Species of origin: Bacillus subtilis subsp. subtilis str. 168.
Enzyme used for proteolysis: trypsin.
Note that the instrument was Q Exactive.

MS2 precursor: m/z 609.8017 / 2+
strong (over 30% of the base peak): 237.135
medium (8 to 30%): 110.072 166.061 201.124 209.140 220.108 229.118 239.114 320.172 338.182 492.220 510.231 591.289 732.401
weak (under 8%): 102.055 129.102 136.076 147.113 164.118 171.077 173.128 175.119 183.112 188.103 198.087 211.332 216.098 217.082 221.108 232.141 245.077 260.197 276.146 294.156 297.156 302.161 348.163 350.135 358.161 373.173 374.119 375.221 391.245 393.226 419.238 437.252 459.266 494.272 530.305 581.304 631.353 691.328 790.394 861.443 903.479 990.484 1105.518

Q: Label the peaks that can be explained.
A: {"y1": 175.119, "y2": 232.141, "y4": 459.266, "y5": 530.305, "y6": 631.353, "y7": 732.401, "y8": 861.443, "y9": 990.484, "y10": 1105.518, "b2": 229.118, "b3": 358.161, "a2": 201.124, "E immonium": 102.055}

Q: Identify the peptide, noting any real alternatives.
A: IDEETTANIGR (confident)

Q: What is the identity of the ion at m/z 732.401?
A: At m/z 732.401: y7, corresponding to the last 7 residues (TTANIGR), charge 1+.